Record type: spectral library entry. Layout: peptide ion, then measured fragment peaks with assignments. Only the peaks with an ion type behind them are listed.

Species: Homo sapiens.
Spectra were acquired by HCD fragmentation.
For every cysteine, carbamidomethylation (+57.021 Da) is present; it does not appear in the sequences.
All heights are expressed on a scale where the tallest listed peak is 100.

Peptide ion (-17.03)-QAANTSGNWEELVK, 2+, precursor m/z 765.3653
(101.071 15) = imm. Q
(102.055 16) = imm. E
(129.102 40) = y1-H2O
(130.086 48) = y1-NH3
(147.113 100) = y1
(159.092 24) = imm. W
(186.088 38) = internal AN
(216.098 33) = internal NT
(226.119 25) = a3
(246.181 39) = y2
(254.114 14) = b3
(340.163 13) = a4
(359.265 23) = y3
(368.157 28) = b4
(451.193 38) = b5-H2O
(469.204 63) = b5
(488.309 30) = y4
(538.226 16) = b6-H2O
(617.352 23) = y5
(629.808 18) = y11-H2O²⁺
(756.856 16) = precursor-NH3²⁺
(803.431 32) = y6
(917.480 18) = y7
(974.496 90) = y8
(1061.527 98) = y9
(1162.576 43) = y10
Probability correct: 99%

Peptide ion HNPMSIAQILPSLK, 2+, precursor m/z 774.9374
(110.073 31) = imm. H
(129.103 2) = y1-H2O
(147.114 2) = y1
(224.116 7) = a2
(235.085 18) = b2-NH3
(252.111 100) = b2
(347.231 3) = y3
(426.277 5) = y4-H2O
(440.214 2) = b8²⁺
(444.287 31) = y4
(480.212 2) = b4
(557.368 11) = y5
(628.319 6) = internal PMSIAQ
(662.316 3) = b6-H2O
(680.328 5) = b6
(766.426 2) = precursor-NH3²⁺
(869.559 9) = y8
(879.426 7) = b8
(982.641 2) = y9
(992.500 2) = b9
(1069.669 7) = y10
(1105.574 9) = b10
(1297.766 55) = y12
(1411.802 2) = y13
Probability correct: 99%

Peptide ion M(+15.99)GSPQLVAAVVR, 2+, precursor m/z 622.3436
(141.065 6) = b2-CH4SO
(198.122 4) = internal PQ-CO
(205.064 50) = b2
(226.119 9) = internal PQ
(228.097 10) = b3-CH4SO
(274.089 4) = b3-H2O
(292.097 26) = b3
(339.201 6) = internal PQL
(444.293 6) = y4
(515.328 17) = y5
(614.398 23) = y6
(727.482 25) = y7
(838.521 6) = y8-NH3
(855.537 15) = y8
(952.591 100) = y9
(1039.638 6) = y10
(1096.656 12) = y11
Probability correct: 99%

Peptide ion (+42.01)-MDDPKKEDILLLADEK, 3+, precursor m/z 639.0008
(129.103 34) = y1-H2O
(146.064 51) = a1
(147.114 20) = y1
(174.060 56) = b1
(199.182 20) = internal IL-CO
(226.156 16) = internal PK
(227.177 25) = internal IL
(258.146 52) = y2-H2O
(276.157 59) = y2
(289.088 16) = b2
(391.182 22) = y3
(462.222 48) = y4
(501.220 29) = b8²⁺
(557.762 23) = b9²⁺
(575.308 79) = y5
(688.392 100) = y6
(711.406 29) = internal PKKEDI
(756.443 38) = y13²⁺
(801.475 54) = y7
(820.416 21) = b14²⁺
(871.478 24) = y15²⁺
(1001.432 14) = b8
(1114.521 15) = b9
(1227.611 12) = b10
Probability correct: 99%